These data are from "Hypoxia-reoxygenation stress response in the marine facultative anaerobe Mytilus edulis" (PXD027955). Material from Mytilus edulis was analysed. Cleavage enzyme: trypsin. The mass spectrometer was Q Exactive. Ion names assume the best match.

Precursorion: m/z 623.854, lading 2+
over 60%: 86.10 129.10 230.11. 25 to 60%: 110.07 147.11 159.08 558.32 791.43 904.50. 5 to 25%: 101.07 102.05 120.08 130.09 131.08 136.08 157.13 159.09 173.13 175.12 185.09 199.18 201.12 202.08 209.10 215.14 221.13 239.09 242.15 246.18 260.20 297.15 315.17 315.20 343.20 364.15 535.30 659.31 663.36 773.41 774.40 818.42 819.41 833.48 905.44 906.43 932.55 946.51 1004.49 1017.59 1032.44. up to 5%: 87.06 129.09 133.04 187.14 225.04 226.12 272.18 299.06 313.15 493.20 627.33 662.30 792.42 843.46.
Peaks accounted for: {"86.10": "imm(L/I)", "101.07": "imm(Q)", "129.10": "y(1)-H2O", "130.09": "y(1)-NH3", "131.08": "a(2)", "147.11": "y(1)", "159.08": "b(2)", "173.13": "int. TV-CO", "201.12": "int. TV", "230.11": "b(3)", "242.15": "int. IQ", "246.18": "y(2)", "315.20": "a(4)", "343.20": "b(4)", "535.30": "y(5)", "663.36": "y(6)", "773.41": "y(7)-H2O", "774.40": "y(7)-NH3", "791.43": "y(7)", "904.50": "y(8)", "1017.59": "y(9)"}
Possible sequences:
1. SAALIQQSTTVK: secure
Chemical formula: C53H95N15O19 | Calculated monoisotopic mass: 1245.6929 Da | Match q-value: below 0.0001 | Protein match: Large ribosomal subunit protein uL6 (MEDL_39267, A0A8S3T6V3) | Location: 194-205 | Taxon: Mytilus edulis | Order not fixed by the main ion series: S1-A2, S8-T10